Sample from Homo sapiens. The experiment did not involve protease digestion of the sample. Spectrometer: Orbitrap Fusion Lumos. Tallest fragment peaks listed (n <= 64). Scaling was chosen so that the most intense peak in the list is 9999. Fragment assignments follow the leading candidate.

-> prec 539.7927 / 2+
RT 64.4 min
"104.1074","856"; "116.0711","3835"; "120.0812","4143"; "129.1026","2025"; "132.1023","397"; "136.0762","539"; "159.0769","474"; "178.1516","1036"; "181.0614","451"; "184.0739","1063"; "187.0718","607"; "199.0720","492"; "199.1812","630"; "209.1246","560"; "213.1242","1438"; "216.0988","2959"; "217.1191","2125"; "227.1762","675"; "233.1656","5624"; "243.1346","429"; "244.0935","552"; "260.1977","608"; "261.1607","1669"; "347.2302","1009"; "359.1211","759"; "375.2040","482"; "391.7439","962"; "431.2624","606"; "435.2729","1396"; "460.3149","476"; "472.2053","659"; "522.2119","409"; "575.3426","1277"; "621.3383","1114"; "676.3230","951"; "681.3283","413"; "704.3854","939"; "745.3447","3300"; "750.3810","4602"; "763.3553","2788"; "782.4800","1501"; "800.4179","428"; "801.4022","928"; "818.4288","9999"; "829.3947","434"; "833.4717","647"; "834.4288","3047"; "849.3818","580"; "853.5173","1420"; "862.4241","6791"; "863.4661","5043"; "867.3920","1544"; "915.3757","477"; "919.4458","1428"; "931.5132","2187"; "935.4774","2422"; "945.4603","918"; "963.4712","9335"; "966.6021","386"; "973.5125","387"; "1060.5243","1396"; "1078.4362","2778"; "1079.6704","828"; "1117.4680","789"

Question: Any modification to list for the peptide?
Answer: Modifications to report: none.

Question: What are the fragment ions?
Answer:
| m/z | ion |
|---|---|
| 132.1023 | y1 |
| 260.1977 | y2 |
| 347.2302 | y3 |
| 460.3149 | y4 |
| 575.3426 | y5 |
| 704.3854 | y6 |
| 818.4288 | y7 |
| 931.5132 | y8 |
| 261.1607 | b2 |
| 375.2040 | b3 |
| 800.4179 | y7-H2O |
| 801.4022 | y7-NH3 |
| 233.1656 | a2 |
| 359.1211 | internal NED |
| 472.2053 | internal LNED |
| 120.0812 | immonium F |

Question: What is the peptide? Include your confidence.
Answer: FLNEDISKL
Assignment confidence: confident, 98%

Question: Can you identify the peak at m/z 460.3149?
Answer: Assignment for m/z 460.3149: y4, i.e. the last 4 residues (ISKL), charge 1+.

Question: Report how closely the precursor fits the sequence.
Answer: The calculated m/z is 539.7926, so the error is +0.2 ppm.

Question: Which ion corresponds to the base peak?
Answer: The ion y7 accounts for m/z 818.4288: the last 7 residues (NEDISKL), charge 1+.